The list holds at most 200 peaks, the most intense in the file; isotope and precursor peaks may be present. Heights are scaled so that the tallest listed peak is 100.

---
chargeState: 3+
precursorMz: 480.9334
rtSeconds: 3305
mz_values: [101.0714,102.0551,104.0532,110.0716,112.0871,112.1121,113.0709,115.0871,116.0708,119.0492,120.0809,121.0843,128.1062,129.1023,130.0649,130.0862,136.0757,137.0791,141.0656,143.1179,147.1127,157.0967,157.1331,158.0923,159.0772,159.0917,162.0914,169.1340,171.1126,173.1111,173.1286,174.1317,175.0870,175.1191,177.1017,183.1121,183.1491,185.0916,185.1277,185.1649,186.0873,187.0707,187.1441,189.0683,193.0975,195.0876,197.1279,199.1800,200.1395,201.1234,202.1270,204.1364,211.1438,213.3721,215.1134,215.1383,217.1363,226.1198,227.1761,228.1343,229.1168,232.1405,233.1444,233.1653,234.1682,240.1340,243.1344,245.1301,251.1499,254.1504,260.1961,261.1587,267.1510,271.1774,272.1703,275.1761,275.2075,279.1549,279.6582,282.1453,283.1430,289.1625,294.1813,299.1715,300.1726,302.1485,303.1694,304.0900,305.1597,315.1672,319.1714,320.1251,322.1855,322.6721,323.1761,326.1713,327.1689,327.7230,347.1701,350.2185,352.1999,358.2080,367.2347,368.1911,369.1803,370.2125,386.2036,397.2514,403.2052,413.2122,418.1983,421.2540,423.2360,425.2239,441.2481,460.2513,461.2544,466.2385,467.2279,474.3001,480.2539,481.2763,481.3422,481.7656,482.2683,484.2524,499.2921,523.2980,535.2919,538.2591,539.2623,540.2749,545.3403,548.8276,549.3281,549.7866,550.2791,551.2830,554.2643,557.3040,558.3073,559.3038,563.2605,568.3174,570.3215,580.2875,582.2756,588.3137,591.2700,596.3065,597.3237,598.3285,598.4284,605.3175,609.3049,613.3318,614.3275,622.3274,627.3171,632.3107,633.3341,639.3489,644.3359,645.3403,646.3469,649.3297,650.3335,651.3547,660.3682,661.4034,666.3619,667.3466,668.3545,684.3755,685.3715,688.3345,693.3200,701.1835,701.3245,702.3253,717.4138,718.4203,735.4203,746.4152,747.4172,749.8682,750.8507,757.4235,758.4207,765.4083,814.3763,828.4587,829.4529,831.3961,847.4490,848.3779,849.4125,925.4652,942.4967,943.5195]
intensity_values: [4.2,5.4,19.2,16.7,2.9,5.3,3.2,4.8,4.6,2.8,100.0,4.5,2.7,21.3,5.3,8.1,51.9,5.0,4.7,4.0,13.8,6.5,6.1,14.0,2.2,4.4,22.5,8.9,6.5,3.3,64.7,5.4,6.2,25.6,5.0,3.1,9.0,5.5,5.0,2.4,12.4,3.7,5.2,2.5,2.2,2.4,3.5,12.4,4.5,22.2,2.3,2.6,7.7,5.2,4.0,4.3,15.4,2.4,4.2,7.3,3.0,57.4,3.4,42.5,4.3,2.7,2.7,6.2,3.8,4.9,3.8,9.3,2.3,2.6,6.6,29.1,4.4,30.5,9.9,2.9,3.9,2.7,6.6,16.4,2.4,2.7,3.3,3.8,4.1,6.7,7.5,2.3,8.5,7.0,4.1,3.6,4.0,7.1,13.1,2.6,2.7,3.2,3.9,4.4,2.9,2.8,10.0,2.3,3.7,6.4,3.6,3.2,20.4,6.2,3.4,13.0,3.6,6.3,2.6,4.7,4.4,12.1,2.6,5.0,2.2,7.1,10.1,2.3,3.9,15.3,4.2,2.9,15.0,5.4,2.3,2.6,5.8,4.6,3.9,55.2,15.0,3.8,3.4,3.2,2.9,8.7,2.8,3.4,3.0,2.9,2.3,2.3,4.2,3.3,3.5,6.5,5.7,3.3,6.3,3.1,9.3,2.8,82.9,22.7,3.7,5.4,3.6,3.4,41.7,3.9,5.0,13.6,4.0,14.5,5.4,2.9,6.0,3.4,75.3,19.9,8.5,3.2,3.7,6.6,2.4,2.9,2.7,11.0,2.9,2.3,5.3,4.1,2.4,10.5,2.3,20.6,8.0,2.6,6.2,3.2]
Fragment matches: 175.1191 y1 | 232.1405 y2 | 347.1701 y3 | 460.2513 y4 | 557.3040 y5 | 279.1549 y5 2+ | 644.3359 y6 | 322.6721 y6 2+ | 757.4235 y7 | 828.4587 y8 | 942.4967 y9 | 201.1234 b2 | 315.1672 b3 | 386.2036 b4 | 499.2921 b5 | 613.3318 b6 | 158.0923 y1-NH3 | 215.1134 y2-NH3 | 540.2749 y5-NH3 | 370.2125 y7-H2O 2+ | 183.1121 b2-H2O | 368.1911 b4-H2O | 369.1803 b4-NH3 | 596.3065 b6-NH3 | 666.3619 b7-H2O | 667.3466 b7-NH3 | 173.1286 a2 | 358.2080 a4 | 299.1715 internal LNA | 326.1713 internal PID | 413.2122 internal NALN | 112.0871 imm. R-NH3 | 174.1317 a2 13C | 202.1270 b2 13C | 233.1444 y2 13C | 279.6582 y5 2+ 13C | 300.1726 internal LNA 13C | 323.1761 y6 2+ 13C | 461.2544 y4 13C | 558.3073 y5 13C | 645.3403 y6 13C | 646.3469 y6 13C2 | 668.3545 b7-NH3 13C | 758.4207 y7 13C
Matches:
#1 SLNALNAISPIDGR | 99%
Mods: none
Bond coverage: 12 of 13

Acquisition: Sample: Maribacter sp. MAR_2009_72. Sample details: strain: MAR_2009_72 (DSM 29384); material: cells; medium: HaHa_100V with 0.3 g/L casamino acids; treatment: galactose; dose: 2 g/L; time: harvest at OD600 0.25. Enzymatic digestion was performed using trypsin. For these measurements the instrument was Q Exactive HF and fragmentation was done by HCD.